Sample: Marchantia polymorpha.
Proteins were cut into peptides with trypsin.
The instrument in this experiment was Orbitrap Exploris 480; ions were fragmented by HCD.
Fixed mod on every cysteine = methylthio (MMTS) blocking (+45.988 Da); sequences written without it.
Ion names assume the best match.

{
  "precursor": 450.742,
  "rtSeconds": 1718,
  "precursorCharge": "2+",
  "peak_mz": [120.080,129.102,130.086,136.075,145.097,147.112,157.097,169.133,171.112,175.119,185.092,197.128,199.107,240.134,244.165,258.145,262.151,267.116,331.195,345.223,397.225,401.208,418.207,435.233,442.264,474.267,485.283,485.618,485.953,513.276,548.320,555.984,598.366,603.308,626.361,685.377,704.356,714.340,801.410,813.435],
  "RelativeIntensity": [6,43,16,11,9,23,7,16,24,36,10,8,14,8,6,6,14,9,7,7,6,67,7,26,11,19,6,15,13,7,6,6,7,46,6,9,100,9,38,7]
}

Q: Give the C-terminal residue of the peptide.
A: It is arginine (R).

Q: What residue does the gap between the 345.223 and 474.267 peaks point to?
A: The gap comes to 129.044. The residue that fits is glutamate (E), residue mass 129.043.

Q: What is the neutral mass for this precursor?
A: Using (m/z − 1.00728) × 2, the mass is 899.469 Da.

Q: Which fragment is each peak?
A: y1 +R = 175.12; y3 +VA = 345.22; y4 +E = 474.27; y5 +E = 603.31; y6 +T = 704.36; y7 +P = 801.41; y7^2 = 401.21; b2 +VP = 197.13; a2 = 169.13; internal VA = 171.11; internal PT = 199.11

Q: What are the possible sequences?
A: VPTEEVAR
Estimated probability: 99%
Also possible: -

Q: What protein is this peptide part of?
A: Pentacotripeptide-repeat region of PRORP domain-containing protein (AXG93_731s1110, A0A176VNS6), residues 820 to 827.

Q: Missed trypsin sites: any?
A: None were missed.

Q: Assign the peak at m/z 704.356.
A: m/z 704.356 is due to y6, that is, the last 6 residues (TEEVAR), charge 1+.